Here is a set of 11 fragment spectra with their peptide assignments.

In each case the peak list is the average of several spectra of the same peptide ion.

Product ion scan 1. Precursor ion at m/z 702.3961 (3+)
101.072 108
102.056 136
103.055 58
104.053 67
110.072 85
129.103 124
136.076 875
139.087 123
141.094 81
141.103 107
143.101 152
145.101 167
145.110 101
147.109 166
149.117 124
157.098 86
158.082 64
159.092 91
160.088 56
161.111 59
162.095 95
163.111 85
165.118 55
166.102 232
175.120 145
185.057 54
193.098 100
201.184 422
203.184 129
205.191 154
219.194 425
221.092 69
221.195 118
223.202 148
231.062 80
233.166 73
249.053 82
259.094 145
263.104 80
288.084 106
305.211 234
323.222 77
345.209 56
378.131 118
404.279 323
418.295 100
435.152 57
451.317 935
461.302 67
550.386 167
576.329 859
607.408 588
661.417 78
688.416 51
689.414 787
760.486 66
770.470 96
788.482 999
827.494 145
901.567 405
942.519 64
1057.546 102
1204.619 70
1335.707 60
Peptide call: (itraq8)-VGDIVIFN(deam)DGYGVK(itraq8)
Confidence: 99%
Formula: C83[13C]14H153N21[15N]2O28; Calculated monoisotopic mass: 2104.1666 Da; Bonds covered: 13 of 13; Order taken from the database: none
Assignments:
129.10: GV-CO internal
136.08: Imm-Y
157.10: GV internal
193.10: GY-CO internal
221.09: GY internal
231.06: N(deam)D internal
263.10: FN(deam) internal
288.08: N(deam)DG internal
305.21: whole tag
378.13: FN(deam)D internal
404.28: b_1
435.15: FN(deam)DG internal
451.32: y_1
461.30: b_2
550.39: y_2
576.33: b_3
607.41: y_3
661.42: a_4
689.41: b_4
760.49: a_5
770.47: y_4
788.48: b_5
827.49: y_5
901.57: b_6
942.52: y_6
1057.55: y_7
1204.62: y_8
1335.71: b_10

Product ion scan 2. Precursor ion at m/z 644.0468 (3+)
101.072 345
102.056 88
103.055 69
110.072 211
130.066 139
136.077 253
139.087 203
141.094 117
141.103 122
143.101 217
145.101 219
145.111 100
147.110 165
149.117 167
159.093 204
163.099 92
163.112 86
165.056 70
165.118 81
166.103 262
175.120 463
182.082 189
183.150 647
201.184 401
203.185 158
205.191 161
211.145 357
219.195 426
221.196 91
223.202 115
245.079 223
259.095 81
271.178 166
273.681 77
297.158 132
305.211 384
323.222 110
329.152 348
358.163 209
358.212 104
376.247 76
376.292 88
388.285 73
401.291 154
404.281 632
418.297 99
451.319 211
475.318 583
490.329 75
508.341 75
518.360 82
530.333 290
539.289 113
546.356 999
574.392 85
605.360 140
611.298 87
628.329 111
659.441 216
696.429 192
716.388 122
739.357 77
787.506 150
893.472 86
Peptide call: (itraq8)-VAAIQN(deam)GK(itraq8)PIFY
Confidence: 99%
Formula: C77[13C]14H144N20[15N]2O23; Calculated monoisotopic mass: 1929.1185 Da; Bonds covered: 8 of 11; Order taken from the database: N6-K8, P9-I10
Assignments:
101.07: Imm-Q
136.08: Imm-Y
182.08: y_1
305.21: whole tag
329.15: y_2
358.21: PIF internal
376.29: a_1
404.28: b_1
475.32: b_2
518.36: a_3
539.29: y_4
546.36: b_3
605.36: N(deam)GK(itraq8) internal
659.44: b_4
696.43: b_8++
787.51: b_5

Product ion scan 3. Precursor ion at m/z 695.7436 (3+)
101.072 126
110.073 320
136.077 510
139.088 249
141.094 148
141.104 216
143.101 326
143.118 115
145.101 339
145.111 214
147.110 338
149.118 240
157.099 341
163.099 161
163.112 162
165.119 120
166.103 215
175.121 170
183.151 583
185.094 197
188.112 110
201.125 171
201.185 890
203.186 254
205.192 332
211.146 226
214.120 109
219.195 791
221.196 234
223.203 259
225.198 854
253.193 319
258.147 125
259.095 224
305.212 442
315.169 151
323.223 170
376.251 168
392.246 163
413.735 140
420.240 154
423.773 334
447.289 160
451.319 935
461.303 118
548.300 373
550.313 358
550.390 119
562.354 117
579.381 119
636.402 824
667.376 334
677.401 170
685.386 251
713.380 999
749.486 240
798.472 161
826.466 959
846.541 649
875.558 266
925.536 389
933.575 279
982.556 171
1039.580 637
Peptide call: (itraq8)-STGYLVGGISPLGQK(itraq8)
Confidence: 99%
Formula: C80[13C]14H157N23[15N]2O27; Calculated monoisotopic mass: 2084.2091 Da; Bonds covered: 13 of 14; Order taken from the database: T2-G3
Assignments:
101.07: Imm-Q
136.08: Imm-Y
214.12: VGG internal
258.15: GIS internal
305.21: whole tag
315.17: GGIS internal
392.25: b_1
423.77: y_5++
451.32: y_1
550.31: b_3
562.35: y_2-NH3
579.38: y_2
636.40: y_3
685.39: a_4
713.38: b_4
749.49: y_4
798.47: a_5
826.47: b_5
846.54: y_5
925.54: b_6
933.58: y_6
982.56: b_7
1039.58: b_8

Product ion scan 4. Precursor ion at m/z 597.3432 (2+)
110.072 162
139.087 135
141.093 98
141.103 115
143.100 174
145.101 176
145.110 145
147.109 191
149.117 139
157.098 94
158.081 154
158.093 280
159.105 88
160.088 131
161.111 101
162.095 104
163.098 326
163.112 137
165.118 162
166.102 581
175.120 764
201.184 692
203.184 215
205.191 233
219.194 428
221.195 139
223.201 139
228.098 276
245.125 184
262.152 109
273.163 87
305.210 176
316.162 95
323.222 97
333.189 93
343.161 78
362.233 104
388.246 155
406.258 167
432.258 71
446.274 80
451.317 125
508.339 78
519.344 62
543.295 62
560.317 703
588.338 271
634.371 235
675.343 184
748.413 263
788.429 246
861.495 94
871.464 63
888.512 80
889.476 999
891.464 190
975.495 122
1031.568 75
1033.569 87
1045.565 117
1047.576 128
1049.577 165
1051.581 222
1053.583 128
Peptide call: (itraq8)-TLDNLASR
Confidence: 99%
Formula: C43[13C]7H88N15[15N]O17; Calculated monoisotopic mass: 1192.6719 Da; Bonds covered: 7 of 7; Order taken from the database: none
Assignments:
158.09: y_1-NH3
175.12: y_1
245.13: y_2-NH3
262.15: y_2
305.21: whole tag
316.16: y_3-NH3
333.19: y_3
343.16: LDN internal
406.26: b_1
446.27: y_4
519.34: b_2
543.30: y_5-NH3
560.32: y_5
588.34: prec-H2O++
634.37: b_3
675.34: y_6
748.41: b_4
788.43: y_7
861.50: b_5

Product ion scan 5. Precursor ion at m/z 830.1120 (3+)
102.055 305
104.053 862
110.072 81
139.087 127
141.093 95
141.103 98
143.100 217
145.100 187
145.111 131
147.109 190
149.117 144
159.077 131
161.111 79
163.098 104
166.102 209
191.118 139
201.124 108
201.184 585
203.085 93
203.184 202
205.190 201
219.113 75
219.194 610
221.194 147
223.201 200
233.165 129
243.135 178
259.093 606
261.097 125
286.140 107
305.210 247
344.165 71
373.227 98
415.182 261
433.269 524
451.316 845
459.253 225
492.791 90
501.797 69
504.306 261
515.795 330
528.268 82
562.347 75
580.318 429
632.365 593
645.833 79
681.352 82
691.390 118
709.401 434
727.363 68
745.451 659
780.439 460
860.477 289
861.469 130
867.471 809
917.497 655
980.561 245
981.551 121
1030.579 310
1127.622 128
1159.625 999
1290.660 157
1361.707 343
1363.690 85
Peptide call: (itraq8)-QAQIN(deam)GLEMAFLSAEEK(itraq8)
Confidence: 99%
Formula: C95[13C]14H178N26[15N]2O35S; Calculated monoisotopic mass: 2487.3140 Da; Bonds covered: 15 of 16; Order taken from the database: none
Assignments:
102.06: Imm-E
104.05: Imm-M
159.08: SA internal
191.12: AF-CO internal
201.12: LS internal
203.09: MA internal
219.11: AF internal
243.14: LE internal
259.09: EE internal
286.14: IN(deam)G internal
305.21: whole tag
415.18: N(deam)GLE internal
433.27: b_1
451.32: y_1
504.31: b_2
562.35: y_2-H2O
632.37: b_3
691.39: y_3-H2O
709.40: y_3
745.45: b_4
780.44: y_4
860.48: b_5
861.47: b_5 M+1
867.47: y_5
917.50: b_6
980.56: y_6
981.55: y_6 M+1
1030.58: b_7
1127.62: y_7
1159.63: b_8
1290.66: b_9
1361.71: b_10

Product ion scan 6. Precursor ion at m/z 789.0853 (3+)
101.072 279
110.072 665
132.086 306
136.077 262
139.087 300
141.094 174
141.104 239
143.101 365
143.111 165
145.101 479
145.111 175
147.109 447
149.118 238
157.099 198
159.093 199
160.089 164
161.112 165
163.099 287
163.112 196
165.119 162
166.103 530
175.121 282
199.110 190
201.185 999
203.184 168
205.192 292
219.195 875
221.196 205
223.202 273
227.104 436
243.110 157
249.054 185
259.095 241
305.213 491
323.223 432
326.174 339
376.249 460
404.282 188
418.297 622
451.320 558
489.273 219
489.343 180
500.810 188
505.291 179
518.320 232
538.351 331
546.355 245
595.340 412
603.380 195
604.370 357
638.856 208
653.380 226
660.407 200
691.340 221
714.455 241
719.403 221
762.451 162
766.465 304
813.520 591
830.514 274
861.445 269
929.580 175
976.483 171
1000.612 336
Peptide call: (itraq8)-RIWGVTGDSLN(deam)GLSDSLNR
Confidence: 90%
Formula: C94[13C]7H165N30[15N]O34; Calculated monoisotopic mass: 2364.2340 Da; Bonds covered: 7 of 18; Order taken from the database: R1-D8, G12-L13, S14-D15, S16-N18
Assignments:
159.09: Imm-W
175.12: y_1
305.21: whole tag
489.27: y_4
500.81: b_6-NH3++
595.34: b_8++
638.86: b_9++
691.34: y_6
861.45: y_8
976.48: y_9
1000.61: b_6-NH3

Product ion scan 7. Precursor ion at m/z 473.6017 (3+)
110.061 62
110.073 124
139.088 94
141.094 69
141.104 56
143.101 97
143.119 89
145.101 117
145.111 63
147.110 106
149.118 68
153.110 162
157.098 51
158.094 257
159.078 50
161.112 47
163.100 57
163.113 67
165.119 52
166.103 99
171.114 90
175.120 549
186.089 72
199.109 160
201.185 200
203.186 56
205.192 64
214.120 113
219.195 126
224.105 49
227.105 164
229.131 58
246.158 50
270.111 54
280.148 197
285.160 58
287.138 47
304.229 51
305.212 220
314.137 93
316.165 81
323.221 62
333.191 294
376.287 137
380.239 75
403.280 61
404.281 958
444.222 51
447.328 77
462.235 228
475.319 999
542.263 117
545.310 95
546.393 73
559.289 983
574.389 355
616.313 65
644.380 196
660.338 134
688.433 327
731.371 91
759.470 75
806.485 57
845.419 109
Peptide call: (itraq8)-VAVNATPESAR
Confidence: 99%
Formula: C53[13C]7H103N18[15N]O20; Calculated monoisotopic mass: 1417.7832 Da; Bonds covered: 10 of 10; Order taken from the database: none
Assignments:
143.12: AV-CO internal
158.09: y_1-NH3
159.08: SA internal
171.11: AV internal
175.12: y_1
186.09: NA internal
199.11: TP internal
214.12: VN internal
227.11: PE internal
229.13: y_2-NH3
246.16: y_2
280.15: y_5++
285.16: AVN internal
287.14: NAT internal
305.21: whole tag
314.14: PES internal
316.17: y_3-NH3
333.19: y_3
376.29: a_1
404.28: b_1
444.22: y_4-H2O
447.33: a_2
462.24: y_4
475.32: b_2
542.26: y_5-NH3
546.39: a_3
559.29: y_5
574.39: b_3
660.34: y_6
688.43: b_4
731.37: y_7
759.47: b_5
845.42: y_8

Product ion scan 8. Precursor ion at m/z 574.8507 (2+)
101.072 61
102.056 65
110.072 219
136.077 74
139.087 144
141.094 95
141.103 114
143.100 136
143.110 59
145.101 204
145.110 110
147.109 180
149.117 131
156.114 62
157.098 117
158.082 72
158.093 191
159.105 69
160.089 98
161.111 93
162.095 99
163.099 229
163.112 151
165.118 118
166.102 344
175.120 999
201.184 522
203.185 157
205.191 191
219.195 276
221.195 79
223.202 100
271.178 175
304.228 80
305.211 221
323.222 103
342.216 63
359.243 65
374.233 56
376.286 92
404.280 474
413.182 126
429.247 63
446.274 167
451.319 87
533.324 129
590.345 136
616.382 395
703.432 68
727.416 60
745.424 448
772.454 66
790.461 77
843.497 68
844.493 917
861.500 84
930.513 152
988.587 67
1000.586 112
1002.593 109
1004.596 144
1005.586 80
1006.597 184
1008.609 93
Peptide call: (itraq8)-VEGISALR
Confidence: 99%
Formula: C43[13C]7H89N14[15N]O15; Calculated monoisotopic mass: 1147.6868 Da; Bonds covered: 7 of 7; Order taken from the database: none
Assignments:
102.06: Imm-E
158.09: y_1-NH3
175.12: y_1
271.18: y_2-NH3
305.21: whole tag
342.22: y_3-NH3
359.24: y_3
376.29: a_1
404.28: b_1
429.25: y_4-NH3
446.27: y_4
533.32: b_2
590.35: b_3
616.38: y_6
703.43: b_4
727.42: y_7-H2O
745.42: y_7
772.45: b_5-H2O
790.46: b_5
843.50: b_6-H2O
861.50: b_6

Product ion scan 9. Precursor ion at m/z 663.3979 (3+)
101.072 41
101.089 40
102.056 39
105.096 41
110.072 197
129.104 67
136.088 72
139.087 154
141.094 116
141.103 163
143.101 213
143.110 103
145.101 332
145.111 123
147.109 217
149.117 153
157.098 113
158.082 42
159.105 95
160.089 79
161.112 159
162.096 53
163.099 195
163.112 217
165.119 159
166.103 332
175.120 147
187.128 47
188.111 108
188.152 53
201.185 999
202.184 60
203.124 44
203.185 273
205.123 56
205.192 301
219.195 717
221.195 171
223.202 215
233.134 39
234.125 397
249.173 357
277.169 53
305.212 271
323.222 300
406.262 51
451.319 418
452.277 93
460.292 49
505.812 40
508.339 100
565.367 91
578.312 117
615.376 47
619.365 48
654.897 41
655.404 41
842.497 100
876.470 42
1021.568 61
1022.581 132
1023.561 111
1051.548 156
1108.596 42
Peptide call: (itraq8)-TGDK(itraq8)VELEGK(itraq8)
Confidence: 90%
Formula: C66[13C]21H150N21[15N]3O27; Calculated monoisotopic mass: 1987.1718 Da; Bonds covered: 5 of 9; Order taken from the database: G2-D3, V5-E8
Assignments:
102.06: Imm-E
305.21: whole tag
406.26: b_1
451.32: y_1
505.81: b_4++
508.34: y_2
578.31: b_3
619.37: y_3-H2O

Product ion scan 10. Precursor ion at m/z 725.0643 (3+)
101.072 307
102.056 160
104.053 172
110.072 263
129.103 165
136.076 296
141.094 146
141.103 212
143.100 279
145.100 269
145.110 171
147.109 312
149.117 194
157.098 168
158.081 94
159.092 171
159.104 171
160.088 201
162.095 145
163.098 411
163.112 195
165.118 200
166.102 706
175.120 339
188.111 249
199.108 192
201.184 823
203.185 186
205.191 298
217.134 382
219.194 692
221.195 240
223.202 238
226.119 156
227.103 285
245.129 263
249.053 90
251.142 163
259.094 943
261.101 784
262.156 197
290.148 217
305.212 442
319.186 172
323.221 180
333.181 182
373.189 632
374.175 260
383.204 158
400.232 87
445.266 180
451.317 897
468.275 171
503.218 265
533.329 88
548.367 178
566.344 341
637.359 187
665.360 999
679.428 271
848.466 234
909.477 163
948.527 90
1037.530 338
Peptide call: (itraq8)-M(ox)NVPFQLADSALDK(itraq8)
Confidence: 90%
Formula: C82[13C]14H157N23[15N]2O29S; Calculated monoisotopic mass: 2172.1710 Da; Bonds covered: 6 of 13; Order taken from the database: M1-V3, P4-F5, L7-A11
Assignments:
101.07: Imm-Q
104.05: Imm-M
305.21: whole tag
451.32: y_1
566.34: y_2
637.36: a_3
665.36: b_3
679.43: y_3
909.48: b_5
1037.53: b_6

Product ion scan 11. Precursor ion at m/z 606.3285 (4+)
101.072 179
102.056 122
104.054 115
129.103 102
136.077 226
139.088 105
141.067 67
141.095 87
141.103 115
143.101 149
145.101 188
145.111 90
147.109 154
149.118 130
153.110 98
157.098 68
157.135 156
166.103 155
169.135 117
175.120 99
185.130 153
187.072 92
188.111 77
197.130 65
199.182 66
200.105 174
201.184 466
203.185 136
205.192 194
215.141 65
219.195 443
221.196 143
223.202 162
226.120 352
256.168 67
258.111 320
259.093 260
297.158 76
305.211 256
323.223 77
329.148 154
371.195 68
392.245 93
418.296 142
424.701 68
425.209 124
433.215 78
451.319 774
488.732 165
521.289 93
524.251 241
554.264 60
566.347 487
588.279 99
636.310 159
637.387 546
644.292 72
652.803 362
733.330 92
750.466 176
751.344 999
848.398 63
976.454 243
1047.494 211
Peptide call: (itraq8)-SEDDPQAQELAALIADK(itraq8)
Confidence: 99%
Formula: C90[13C]14H172N26[15N]2O37; Calculated monoisotopic mass: 2421.2849 Da; Bonds covered: 11 of 16; Order taken from the database: Q8-L13
Assignments:
101.07: Imm-Q
102.06: Imm-E
256.17: LAA internal
297.16: PQA internal
305.21: whole tag
329.15: AQE internal
371.20: QEL internal
392.25: b_1
425.21: PQAQ internal
451.32: y_1
521.29: b_2
554.26: PQAQE internal
566.35: y_2
636.31: b_3
637.39: y_3
733.33: b_4-H2O
750.47: y_4
751.34: b_4
848.40: b_5
976.45: b_6
1047.49: b_7

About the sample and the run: The sample was sourced from Escherichia coli. The technique used to fragment the peptides was HCD.